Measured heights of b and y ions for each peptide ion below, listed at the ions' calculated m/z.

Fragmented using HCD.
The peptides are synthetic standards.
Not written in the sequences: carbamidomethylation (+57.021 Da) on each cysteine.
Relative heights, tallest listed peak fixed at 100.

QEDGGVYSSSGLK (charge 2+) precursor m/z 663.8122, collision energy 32
* 147.1128 -> 13 <y1>
* 258.1085 -> 12 <b2>
* 260.1969 -> 5 <y2>
* 317.2183 -> 11 <y3>
* 373.1354 -> 2 <b3>
* 404.2504 -> 12 <y4>
* 487.1783 -> 1 <b5>
* 491.2824 -> 18 <y5>
* 578.3144 -> 48 <y6>
* 586.2467 -> 1 <b6>
* 741.3777 -> 100 <y7>
* 840.4462 -> 15 <y8>
* 897.4677 -> 15 <y9>
* 954.4891 -> 20 <y10>
* 1069.5160 -> 32 <y11>
* 1180.5117 -> 2 <b12>
* 1198.5586 -> 5 <y12>

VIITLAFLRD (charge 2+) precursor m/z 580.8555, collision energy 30
* 213.1598 -> 37 <b2>
* 403.2299 -> 8 <y3>
* 427.2915 -> 2 <b4>
* 621.3355 -> 1 <y5>
* 734.4196 -> 65 <y6>
* 835.4672 -> 3 <y7>
* 948.5513 -> 100 <y8>
* 1061.6354 -> 4 <y9>

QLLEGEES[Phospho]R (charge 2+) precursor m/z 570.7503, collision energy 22
* 175.1190 -> 6 <y1>
* 242.1499 -> 40 <b2>
* 342.1173 -> 8 <y2>
* 355.2340 -> 18 <b3>
* 393.6369 -> 9 <y6++>
* 450.1790 -> 24 <y7++>
* 471.1599 -> 11 <y3>
* 484.2766 -> 10 <b4>
* 506.7210 -> 4 <y8++>
* 600.2025 -> 5 <y4>
* 657.2239 -> 100 <y5>
* 786.2665 -> 50 <y6>
* 899.3506 -> 62 <y7>
* 1012.4347 -> 4 <y8>

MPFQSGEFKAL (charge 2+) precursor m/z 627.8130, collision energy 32
* 132.1019 -> 23 <y1>
* 203.1390 -> 39 <y2>
* 229.1005 -> 24 <b2>
* 331.2340 -> 33 <y3>
* 376.1689 -> 59 <b3>
* 440.2322 -> 3 <y8++>
* 478.3024 -> 22 <y4>
* 504.2275 -> 30 <b4>
* 513.7664 -> 5 <y9++>
* 526.7471 -> 3 <b9++>
* 562.2928 -> 100 <y10++>
* 591.2595 -> 14 <b5>
* 607.3450 -> 2 <y5>
* 648.2810 -> 6 <b6>
* 664.3665 -> 18 <y6>
* 751.3985 -> 59 <y7>
* 777.3236 -> 50 <b7>
* 879.4570 -> 31 <y8>
* 924.3920 -> 43 <b8>
* 1026.5255 -> 56 <y9>
* 1052.4869 -> 15 <b9>
* 1123.5782 -> 41 <y10>

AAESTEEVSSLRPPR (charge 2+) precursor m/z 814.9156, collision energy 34
* 143.0815 -> 45 <b2>
* 175.1190 -> 45 <y1>
* 272.1241 -> 25 <b3>
* 272.1717 -> 10 <y2>
* 359.1561 -> 5 <b4>
* 369.2245 -> 100 <y3>
* 456.2747 -> 48 <y8++>
* 520.7960 -> 33 <y9++>
* 525.3256 -> 5 <y4>
* 585.3173 -> 5 <y10++>
* 589.2464 -> 5 <b6>
* 635.8411 -> 12 <y11++>
* 638.4097 -> 5 <y5>
* 679.3572 -> 73 <y12++>
* 718.2890 -> 15 <b7>
* 725.4417 -> 4 <y6>
* 743.8784 -> 23 <y13++>
* 779.3970 -> 17 <y14++>
* 812.4737 -> 27 <y7>
* 817.3574 -> 4 <b8>
* 911.5421 -> 17 <y8>
* 1040.5847 -> 13 <y9>
* 1169.6273 -> 11 <y10>
* 1260.6067 -> 40 <b12>
* 1270.6750 -> 4 <y11>
* 1357.7070 -> 5 <y12>

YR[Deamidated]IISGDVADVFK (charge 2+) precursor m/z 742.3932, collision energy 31
* 147.1128 -> 4 <y1>
* 294.1812 -> 14 <y2>
* 321.1557 -> 100 <b2>
* 393.2496 -> 12 <y3>
* 434.2398 -> 44 <b3>
* 508.2766 -> 12 <y4>
* 525.7769 -> 2 <y10++>
* 547.3239 -> 3 <b4>
* 579.3137 -> 13 <y5>
* 678.3821 -> 16 <y6>
* 793.4091 -> 5 <y7>
* 850.4305 -> 32 <y8>
* 937.4625 -> 93 <y9>
* 1050.5466 -> 75 <y10>
* 1163.6306 -> 69 <y11>

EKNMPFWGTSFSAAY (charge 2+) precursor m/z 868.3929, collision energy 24
* 182.0812 -> 55 <y1>
* 253.1183 -> 84 <y2>
* 258.1448 -> 11 <b2>
* 324.1554 -> 16 <y3>
* 372.1878 -> 9 <b3>
* 411.1874 -> 19 <y4>
* 503.2282 -> 58 <b4>
* 558.2559 -> 10 <y5>
* 589.7686 -> 2 <b10++>
* 600.2810 -> 6 <b5>
* 645.2878 -> 20 <y6>
* 663.3028 -> 4 <b11++>
* 706.8188 -> 14 <b12++>
* 742.3373 -> 49 <b13++>
* 746.3356 -> 12 <y7>
* 747.3494 -> 30 <b6>
* 777.8559 -> 100 <b14++>
* 803.3570 -> 37 <y8>
* 933.4287 -> 51 <b7>
* 989.4363 -> 31 <y9>
* 990.4502 -> 14 <b8>
* 1091.4979 -> 13 <b9>
* 1136.5048 -> 5 <y10>
* 1178.5299 -> 7 <b10>
* 1233.5575 -> 51 <y11>
* 1325.5983 -> 14 <b11>
* 1364.5980 -> 3 <y12>
* 1412.6304 -> 13 <b12>
* 1478.6409 -> 2 <y13>
* 1483.6675 -> 18 <b13>
* 1554.7046 -> 7 <b14>

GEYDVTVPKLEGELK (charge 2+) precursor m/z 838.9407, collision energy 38
* 147.1128 -> 14 <y1>
* 187.0713 -> 45 <b2>
* 260.1969 -> 21 <y2>
* 350.1347 -> 13 <b3>
* 446.2609 -> 23 <y4>
* 457.2713 -> 8 <y8++>
* 465.1616 -> 25 <b4>
* 564.2300 -> 5 <b5>
* 575.3035 -> 20 <y5>
* 665.2777 -> 4 <b6>
* 688.3876 -> 29 <y6>
* 816.4825 -> 8 <y7>
* 913.5353 -> 100 <y8>
* 1012.6037 -> 13 <y9>
* 1113.6514 -> 17 <y10>
* 1212.7198 -> 4 <y11>
* 1327.7467 -> 3 <y12>

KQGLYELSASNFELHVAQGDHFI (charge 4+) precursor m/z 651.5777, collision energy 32
* 132.1019 -> 7 <y1>
* 257.1608 -> 5 <b2>
* 279.1703 -> 15 <y2>
* 314.1823 -> 2 <b3>
* 360.1898 -> 9 <b6++>
* 416.2292 -> 18 <y3>
* 416.7318 -> 4 <b7++>
* 427.2664 -> 21 <b4>
* 460.2478 -> 11 <b8++>
* 512.2540 -> 12 <y9++>
* 531.2562 -> 3 <y4>
* 539.2824 -> 2 <b10++>
* 568.7960 -> 10 <y10++>
* 573.2897 -> 5 <b15+++>
* 588.2776 -> 11 <y5>
* 590.3297 -> 36 <b5>
* 633.3173 -> 10 <y11++>
* 669.8381 -> 2 <b12++>
* 706.8515 -> 23 <y12++>
* 716.3362 -> 7 <y6>
* 719.3723 -> 100 <b6>
* 734.3594 -> 2 <b13++>
* 763.8730 -> 17 <y13++>
* 787.3734 -> 32 <y7>
* 807.3890 -> 41 <y14++>
* 832.4564 -> 28 <b7>
* 842.9075 -> 21 <y15++>
* 859.4308 -> 3 <b15++>
* 886.4418 -> 49 <y8>
* 919.4883 -> 6 <b8>
* 942.9656 -> 6 <y17++>
* 990.5255 -> 4 <b9>
* 1023.5007 -> 18 <y9>
* 1136.5847 -> 7 <y10>
* 1265.6273 -> 3 <y11>

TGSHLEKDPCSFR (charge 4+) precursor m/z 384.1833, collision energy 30
* 159.0764 -> 5 <b2>
* 175.1190 -> 18 <y1>
* 322.1874 -> 8 <y2>
* 333.6550 -> 71 <y5++>
* 383.1674 -> 2 <b4>
* 391.1685 -> 2 <y6++>
* 409.2194 -> 48 <y3>
* 430.2083 -> 33 <y10+++>
* 455.2160 -> 10 <y7++>
* 459.2190 -> 10 <y11+++>
* 478.2261 -> 28 <y12+++>
* 496.2514 -> 2 <b5>
* 519.7373 -> 7 <y8++>
* 569.2501 -> 42 <y4>
* 576.2793 -> 15 <y9++>
* 644.8088 -> 4 <y10++>
* 666.3028 -> 100 <y5>
* 781.3298 -> 14 <y6>
* 909.4247 -> 6 <y7>
* 1038.4673 -> 2 <y8>

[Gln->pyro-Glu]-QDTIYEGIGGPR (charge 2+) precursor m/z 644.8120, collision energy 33
* 175.1190 -> 15 <y1>
* 227.0663 -> 2 <b2>
* 272.1717 -> 4 <y2>
* 328.1139 -> 11 <b3>
* 329.1932 -> 10 <y3>
* 386.2146 -> 41 <y4>
* 441.1980 -> 32 <b4>
* 499.2987 -> 6 <y5>
* 556.3202 -> 67 <y6>
* 604.2613 -> 7 <b5>
* 685.3628 -> 63 <y7>
* 733.3039 -> 2 <b6>
* 848.4261 -> 100 <y8>
* 961.5101 -> 3 <y9>

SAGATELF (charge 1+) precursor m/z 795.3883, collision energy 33
* 159.0764 -> 27 <b2>
* 166.0863 -> 45 <y1>
* 216.0979 -> 86 <b3>
* 279.1703 -> 86 <y2>
* 287.1350 -> 77 <b4>
* 388.1827 -> 48 <b5>
* 517.2253 -> 100 <b6>
* 630.3093 -> 23 <b7>